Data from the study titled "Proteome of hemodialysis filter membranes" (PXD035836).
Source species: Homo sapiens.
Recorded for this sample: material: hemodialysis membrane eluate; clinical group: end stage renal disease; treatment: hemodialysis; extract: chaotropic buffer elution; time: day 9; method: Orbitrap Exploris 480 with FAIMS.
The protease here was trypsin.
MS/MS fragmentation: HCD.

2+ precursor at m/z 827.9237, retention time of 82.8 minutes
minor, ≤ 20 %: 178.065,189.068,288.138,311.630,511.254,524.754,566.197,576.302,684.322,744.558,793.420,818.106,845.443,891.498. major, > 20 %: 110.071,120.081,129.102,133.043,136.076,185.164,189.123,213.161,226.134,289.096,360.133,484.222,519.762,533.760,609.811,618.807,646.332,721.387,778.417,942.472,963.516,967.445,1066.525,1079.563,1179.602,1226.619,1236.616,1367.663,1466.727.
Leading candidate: C(+57.02)QAVQVHGSVLGMVIG
Assignment confidence: 99%
Alternative assignments: none
Formula: C70H119N21O21S2
Calculated monoisotopic mass: 1653.8331 Da
Precursor error: -0.1 ppm
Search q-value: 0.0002
Protein: Meprin A subunit alpha (MEP1A, Q16819)
Position in protein: 709-724
Taxon: Homo sapiens
Measured neutral mass: 1653.833 Da
Residues whose order the peaks leave open: C1-Q2, V4-S9, I15-G16
Interpreted peaks: imm. H = 110.071, a1 = 133.043, internal-VL-CO = 185.164, internal-GM = 189.068, y2 = 189.123, internal-VL = 213.161, internal-GMV = 288.138, b2 = 289.096, b3 = 360.133, b9^2 = 484.222, b10-H2O^2 = 524.754, b10^2 = 533.760, b12-H2O^2 = 609.811, b12^2 = 618.807, b13^2 = 684.322, b9 = 967.445, b10 = 1066.525, b11 = 1179.602, b12 = 1236.616, b13 = 1367.663, b14 = 1466.727